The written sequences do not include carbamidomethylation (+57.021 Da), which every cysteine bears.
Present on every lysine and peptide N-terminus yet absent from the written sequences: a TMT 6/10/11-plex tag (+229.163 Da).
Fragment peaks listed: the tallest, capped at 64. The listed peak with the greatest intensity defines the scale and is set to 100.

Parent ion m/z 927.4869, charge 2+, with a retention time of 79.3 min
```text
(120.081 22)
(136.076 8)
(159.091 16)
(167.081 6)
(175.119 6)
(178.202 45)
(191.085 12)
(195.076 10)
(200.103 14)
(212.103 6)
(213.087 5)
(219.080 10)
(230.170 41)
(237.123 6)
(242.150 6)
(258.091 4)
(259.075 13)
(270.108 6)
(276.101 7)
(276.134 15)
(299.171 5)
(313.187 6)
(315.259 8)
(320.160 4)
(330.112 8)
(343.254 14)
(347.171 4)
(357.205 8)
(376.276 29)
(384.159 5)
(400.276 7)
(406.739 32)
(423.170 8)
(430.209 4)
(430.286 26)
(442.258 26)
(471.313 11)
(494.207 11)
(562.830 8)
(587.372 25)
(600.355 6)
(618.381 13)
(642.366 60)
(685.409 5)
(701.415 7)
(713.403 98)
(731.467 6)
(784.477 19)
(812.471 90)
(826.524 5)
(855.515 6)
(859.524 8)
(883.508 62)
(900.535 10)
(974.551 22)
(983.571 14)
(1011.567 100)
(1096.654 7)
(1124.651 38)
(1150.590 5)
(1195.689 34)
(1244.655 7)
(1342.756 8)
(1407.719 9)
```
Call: LSPDAVAQLAFQM(ox)AF, confident
Modifications: oxidation on M13; Elemental formula: C82[13C]4H133N18[15N]O24S; Theoretical neutral mass: 1852.9596 Da; Precursor error: -0.2 ppm; Share of listed intensity explained: 67%; Backbone bonds with an ion: 12 of 14; Protein: Carnitine O-palmitoyltransferase 2, mitochondrial (Cpt2, P52825); Organism: Mus musculus; Termini: one end was not made by the enzyme
What each peak is:
| m/z | ion |
|---|---|
| 1011.57 | b_8 |
| 713.40 | b_5 |
| 812.47 | b_6 |
| 883.51 | b_7 |
| 642.37 | b_4 |
| 230.17 | tag ion |
| 1124.65 | b_9 |
| 1195.69 | b_10 |
| 430.29 | b_2 |
| 120.08 | imm. F |
| 784.48 | a_6 |
| 276.13 | internal FQ |
| 200.10 | internal AQ |
| 343.25 | b_1 |
| 983.57 | a_8 |
| 191.09 | internal M(ox)A-CO |
| 494.21 | y_4-H2O |
| 219.08 | internal M(ox)A |
| 315.26 | a_1 |
| 423.17 | internal FQM(ox) |
| 1342.76 | b_11 |
| 1096.65 | a_9 |
| 276.10 | internal QM(ox) |
| 313.19 | internal AQL |
| 242.15 | internal QL |
| 855.52 | a_7 |
| 237.12 | y_2 |
| 299.17 | internal VAQ |
| 384.16 | y_3 |
| 685.41 | a_5 |
| 213.09 | internal PD |
| 320.16 | y_3-CH4SO |
| 347.17 | internal AFQ |

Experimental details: Sample species: Mus musculus. Recorded for this sample: run type: fraction series; material: liver; genotype: Hlcs floxed; time: 24 h fasted; tmt mix: eGFP-injected control and iCre-injected Hlcs liver knockout; fraction: 11. Cleavage enzyme: trypsin. Instrument = Orbitrap Fusion Lumos; fragmentation = HCD.